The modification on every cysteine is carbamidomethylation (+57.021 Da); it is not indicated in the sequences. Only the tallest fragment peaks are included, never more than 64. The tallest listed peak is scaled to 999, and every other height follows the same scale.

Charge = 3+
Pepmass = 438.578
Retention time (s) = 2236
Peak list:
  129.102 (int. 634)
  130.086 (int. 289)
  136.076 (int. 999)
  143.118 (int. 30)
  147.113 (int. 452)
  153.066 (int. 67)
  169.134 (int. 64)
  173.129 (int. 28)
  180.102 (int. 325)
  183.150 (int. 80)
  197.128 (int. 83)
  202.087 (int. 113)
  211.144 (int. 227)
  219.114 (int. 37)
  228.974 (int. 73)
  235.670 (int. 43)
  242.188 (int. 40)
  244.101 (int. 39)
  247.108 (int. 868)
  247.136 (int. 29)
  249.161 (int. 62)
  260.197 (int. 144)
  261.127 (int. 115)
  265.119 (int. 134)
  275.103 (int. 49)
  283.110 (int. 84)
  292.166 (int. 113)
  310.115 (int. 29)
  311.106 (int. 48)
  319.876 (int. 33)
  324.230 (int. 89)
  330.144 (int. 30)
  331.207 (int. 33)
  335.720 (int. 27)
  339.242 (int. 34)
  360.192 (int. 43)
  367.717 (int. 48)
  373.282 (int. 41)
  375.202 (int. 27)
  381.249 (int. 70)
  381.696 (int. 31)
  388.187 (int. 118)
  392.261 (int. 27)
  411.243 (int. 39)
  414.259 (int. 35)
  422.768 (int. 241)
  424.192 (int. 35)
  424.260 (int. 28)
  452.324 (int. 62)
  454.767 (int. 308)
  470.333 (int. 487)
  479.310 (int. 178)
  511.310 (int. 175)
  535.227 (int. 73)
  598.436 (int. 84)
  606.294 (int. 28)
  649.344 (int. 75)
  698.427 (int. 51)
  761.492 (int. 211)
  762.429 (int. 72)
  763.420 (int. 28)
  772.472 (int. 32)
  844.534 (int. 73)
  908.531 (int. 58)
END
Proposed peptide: EYLM[Oxidation]YKPLIK
Probability correct: 99%
Mods: oxidation on M4; Matched intensity: 70%; Backbone bonds with an ion: 8 of 9; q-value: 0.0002; Order taken from the database: E1-Y2
Peak assignments: immonium Y (136.076) | y1-H2O (129.102) | y4 (470.333) | y1 (147.113) | y7++ (454.767) | y1-NH3 (130.086) | y7-CH4SO++ (422.768) | int(PL) (211.144) | y6 (761.492) | y8-CH4SO++ (479.310) | y8++ (511.310) | y2 (260.197) | a2 (265.119) | b3-H2O (388.187) | int(LM[Oxidation]) (261.127) | int(YK) (292.166) | int(PLI) (324.230) | int(M[Oxidation]Y-CO) (283.110) | y5 (598.436) | int(PL-CO) (183.150) | y7-CH4SO (844.534) | b4-H2O (535.227) | y6++ (381.249) | y4-H2O (452.324) | y7 (908.531) | b2-H2O (275.103) | int(M[Oxidation]Y) (311.106) | y4++ (235.670) | y3 (373.282) | y2-H2O (242.188) | int(YLM[Oxidation]) (424.192) | int(KPL) (339.242)

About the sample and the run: Recorded for this sample: organism: Metallosphaera javensis; material: whole cells; treatment: none (host monoculture). Digested with trypsin. Instrument = Orbitrap Exploris 480; fragmentation = HCD.